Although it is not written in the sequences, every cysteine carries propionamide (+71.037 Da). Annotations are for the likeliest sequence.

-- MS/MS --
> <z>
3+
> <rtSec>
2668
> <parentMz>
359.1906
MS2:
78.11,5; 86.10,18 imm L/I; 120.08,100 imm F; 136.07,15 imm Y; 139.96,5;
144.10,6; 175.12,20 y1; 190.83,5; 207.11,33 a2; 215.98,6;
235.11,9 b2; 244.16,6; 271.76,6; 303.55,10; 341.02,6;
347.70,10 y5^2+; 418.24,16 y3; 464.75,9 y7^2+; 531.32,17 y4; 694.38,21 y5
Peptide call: FSFYLKDR
Confidence in the match: 99%
Modifications: none; Molecular formula: C52H74N12O13; Monoisotopic mass: 1074.5498 Da; Explained intensity: 83%; Cleavages seen: 6 of 7; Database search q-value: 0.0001; Order not shown by the fragments: K6-D7

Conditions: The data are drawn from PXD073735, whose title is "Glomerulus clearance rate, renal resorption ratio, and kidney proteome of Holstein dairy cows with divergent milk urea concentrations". The sample was obtained from Bos taurus. Conditions of this sample: strain: German Holstein; material: kidney cortex and medulla; medium: total mixed ration, 15% crude protein. The proteins had been digested by trypsin. Data were collected on Q Exactive HF.